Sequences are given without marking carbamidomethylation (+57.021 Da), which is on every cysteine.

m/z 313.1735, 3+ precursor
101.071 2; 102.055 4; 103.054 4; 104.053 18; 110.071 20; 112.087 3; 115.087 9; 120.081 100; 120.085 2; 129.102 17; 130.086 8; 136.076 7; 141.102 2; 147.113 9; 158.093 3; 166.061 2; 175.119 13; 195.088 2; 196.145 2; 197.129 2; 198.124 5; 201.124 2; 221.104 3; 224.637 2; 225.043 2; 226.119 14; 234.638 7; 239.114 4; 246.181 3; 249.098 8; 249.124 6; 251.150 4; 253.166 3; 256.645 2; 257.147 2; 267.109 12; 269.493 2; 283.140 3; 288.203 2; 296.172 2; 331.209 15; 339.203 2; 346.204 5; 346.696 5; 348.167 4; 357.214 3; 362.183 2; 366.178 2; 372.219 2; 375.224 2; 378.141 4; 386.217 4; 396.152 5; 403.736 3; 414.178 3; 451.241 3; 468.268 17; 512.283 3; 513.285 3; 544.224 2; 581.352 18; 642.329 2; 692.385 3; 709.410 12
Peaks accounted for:
* 101.071 = imm(Q)
* 104.053 = imm(M)
* 110.071 = imm(H)
* 112.087 = imm(R-17)
* 158.093 = y1-17
* 175.119 = y1
* 234.638 = y4^2+
* 269.493 = y7^3+
* 331.209 = y3
* 339.203 = internal PQL
* 346.696 = y6-17^2+
* 403.736 = y7^2+
* 451.241 = y4-17
* 468.268 = y4
* 581.352 = y5
* 692.385 = y6-17
* 709.410 = y6
Best candidate: MPQLHGVR [firm, 99%]
PTMs: none
Molecular formula: C40H68N14O10S
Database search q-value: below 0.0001
Source protein: ORM1-like protein (Ormdl1, G3IFP0)
Location: 139-146

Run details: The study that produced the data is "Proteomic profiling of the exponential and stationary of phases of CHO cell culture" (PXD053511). Organism(s): Cricetulus griseus. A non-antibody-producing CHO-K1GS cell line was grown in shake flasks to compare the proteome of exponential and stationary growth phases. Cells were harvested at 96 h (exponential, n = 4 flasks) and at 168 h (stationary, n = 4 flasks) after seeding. Digestion enzyme: trypsin. The instrument was Orbitrap Eclipse, and the fragmentation method was HCD.